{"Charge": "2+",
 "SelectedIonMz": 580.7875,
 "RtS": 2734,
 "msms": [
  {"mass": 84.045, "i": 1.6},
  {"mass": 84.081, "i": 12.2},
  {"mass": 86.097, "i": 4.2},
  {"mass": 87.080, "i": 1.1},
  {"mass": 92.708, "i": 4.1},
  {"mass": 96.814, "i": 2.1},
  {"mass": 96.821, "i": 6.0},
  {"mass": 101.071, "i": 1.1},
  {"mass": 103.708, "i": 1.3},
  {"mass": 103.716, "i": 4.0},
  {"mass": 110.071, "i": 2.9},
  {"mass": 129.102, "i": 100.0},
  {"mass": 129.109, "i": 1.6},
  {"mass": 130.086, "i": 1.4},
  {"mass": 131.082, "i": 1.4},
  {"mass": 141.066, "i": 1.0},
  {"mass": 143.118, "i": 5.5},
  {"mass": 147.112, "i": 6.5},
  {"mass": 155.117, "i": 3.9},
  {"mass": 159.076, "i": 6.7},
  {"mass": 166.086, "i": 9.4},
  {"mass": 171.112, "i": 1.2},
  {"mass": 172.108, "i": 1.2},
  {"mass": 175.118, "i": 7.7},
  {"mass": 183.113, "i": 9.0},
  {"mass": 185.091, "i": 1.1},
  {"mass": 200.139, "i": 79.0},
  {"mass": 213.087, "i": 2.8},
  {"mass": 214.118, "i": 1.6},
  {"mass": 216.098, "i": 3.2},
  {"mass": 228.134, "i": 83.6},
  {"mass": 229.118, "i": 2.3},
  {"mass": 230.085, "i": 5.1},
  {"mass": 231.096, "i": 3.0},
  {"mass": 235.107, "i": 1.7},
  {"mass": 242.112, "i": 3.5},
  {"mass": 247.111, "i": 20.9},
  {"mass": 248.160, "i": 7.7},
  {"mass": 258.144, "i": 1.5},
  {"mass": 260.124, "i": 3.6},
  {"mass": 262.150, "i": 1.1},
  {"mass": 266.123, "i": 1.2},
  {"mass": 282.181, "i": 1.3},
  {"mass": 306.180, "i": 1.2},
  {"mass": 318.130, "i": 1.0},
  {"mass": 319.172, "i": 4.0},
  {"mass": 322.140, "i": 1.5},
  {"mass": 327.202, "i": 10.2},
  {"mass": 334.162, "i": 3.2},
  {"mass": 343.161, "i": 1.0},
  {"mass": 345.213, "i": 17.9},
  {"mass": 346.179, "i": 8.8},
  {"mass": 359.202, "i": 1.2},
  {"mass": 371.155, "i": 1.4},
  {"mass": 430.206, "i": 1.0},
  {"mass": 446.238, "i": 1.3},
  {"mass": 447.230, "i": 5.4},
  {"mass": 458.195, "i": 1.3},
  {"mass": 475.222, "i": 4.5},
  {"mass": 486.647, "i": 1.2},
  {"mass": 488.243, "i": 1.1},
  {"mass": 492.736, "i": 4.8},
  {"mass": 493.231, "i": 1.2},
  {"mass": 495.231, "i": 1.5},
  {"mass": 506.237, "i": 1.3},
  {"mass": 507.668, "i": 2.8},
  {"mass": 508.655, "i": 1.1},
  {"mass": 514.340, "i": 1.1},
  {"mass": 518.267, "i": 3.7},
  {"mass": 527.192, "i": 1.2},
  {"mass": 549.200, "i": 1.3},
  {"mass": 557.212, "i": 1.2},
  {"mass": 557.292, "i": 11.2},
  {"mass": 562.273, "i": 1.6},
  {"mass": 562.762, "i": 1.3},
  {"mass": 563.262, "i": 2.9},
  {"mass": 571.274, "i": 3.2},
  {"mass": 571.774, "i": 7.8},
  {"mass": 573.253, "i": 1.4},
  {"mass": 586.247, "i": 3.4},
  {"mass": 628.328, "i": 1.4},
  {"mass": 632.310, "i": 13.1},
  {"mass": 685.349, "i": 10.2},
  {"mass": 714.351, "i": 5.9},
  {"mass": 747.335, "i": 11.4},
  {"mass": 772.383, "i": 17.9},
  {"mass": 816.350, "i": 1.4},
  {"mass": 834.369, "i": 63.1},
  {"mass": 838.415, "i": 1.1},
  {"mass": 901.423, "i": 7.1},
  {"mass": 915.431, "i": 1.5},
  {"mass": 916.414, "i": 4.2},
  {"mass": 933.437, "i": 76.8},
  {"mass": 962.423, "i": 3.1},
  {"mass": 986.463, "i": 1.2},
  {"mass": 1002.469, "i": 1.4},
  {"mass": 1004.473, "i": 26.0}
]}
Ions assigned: y1+ +R 175.118, y2+ +S 262.150, y3+ +G 319.172, y4+ +Q 447.230, y5+ +A 518.267, y6+ +N 632.310, y7+ +D 747.335, y8+ +S 834.369, y9+ +V 933.437, y10+ +A 1004.473, b2+ +(+57.02)-VA 228.134, b3+ +V 327.202, y4-NH3+ 430.206, y9-H2O+ 915.431, y9-NH3+ 916.414, a1+ 129.102, a2+ 200.139, p-H2O++ 571.774, internal AV-CO 143.118, internal AV 171.112, internal AVS 258.144, Q-NH3 immonium 84.045, Q immonium 101.071
Likeliest peptide: (+57.02)-VAVSDNAQGSR
Posterior probability: 80%
Lower-ranked matches: something unlisted - 20%
Measured neutral mass: 1159.560 Da

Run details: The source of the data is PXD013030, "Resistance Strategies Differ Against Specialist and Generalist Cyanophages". Sample conditions: organism: Synechococcus; treatment: cyanophage infection. Protease: trypsin. Run on Q Exactive, fragmented with HCD.